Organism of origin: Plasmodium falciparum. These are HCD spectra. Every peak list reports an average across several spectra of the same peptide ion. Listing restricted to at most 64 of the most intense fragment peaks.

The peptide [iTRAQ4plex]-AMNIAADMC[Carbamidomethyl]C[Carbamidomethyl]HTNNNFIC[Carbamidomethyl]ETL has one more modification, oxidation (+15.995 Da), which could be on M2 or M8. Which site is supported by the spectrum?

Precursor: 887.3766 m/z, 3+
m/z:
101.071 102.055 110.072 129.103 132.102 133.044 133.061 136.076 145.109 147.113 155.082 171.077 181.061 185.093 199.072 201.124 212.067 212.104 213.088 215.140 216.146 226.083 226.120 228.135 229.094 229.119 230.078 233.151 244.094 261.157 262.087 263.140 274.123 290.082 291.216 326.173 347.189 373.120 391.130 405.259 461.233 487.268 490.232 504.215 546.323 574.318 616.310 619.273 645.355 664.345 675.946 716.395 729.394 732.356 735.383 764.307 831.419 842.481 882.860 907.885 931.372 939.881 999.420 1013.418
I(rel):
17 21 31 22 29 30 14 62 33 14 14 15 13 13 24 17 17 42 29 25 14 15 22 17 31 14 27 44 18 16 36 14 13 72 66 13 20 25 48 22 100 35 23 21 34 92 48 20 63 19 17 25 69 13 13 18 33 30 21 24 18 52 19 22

The location is M8: [iTRAQ4plex]-AMNIAADM[Oxidation]C[Carbamidomethyl]C[Carbamidomethyl]HTNNNFIC[Carbamidomethyl]ETL. b3 at 461.233, b4 at 574.318 and b5 at 645.355 can be matched with the modification on M8, but not with it on M2.

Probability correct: 99%
Peak identities: 102.055: E immonium; 110.072: H immonium; 132.102: y1; 133.044: C(cam) immonium; 145.109: intact tag; 215.140: y2-18; 216.146: b1; 233.151: y2; 347.189: b2; 373.120: int. C[Carbamidomethyl]ET-18; 391.130: int. C[Carbamidomethyl]ET; 461.233: b3; 504.215: y4-18; 546.323: a4; 574.318: b4; 645.355: b5; 716.395: b6; 831.419: b7; 882.860: b14^2+; 931.372: b15-17^2+; 939.881: b15^2+; 1013.418: b16^2+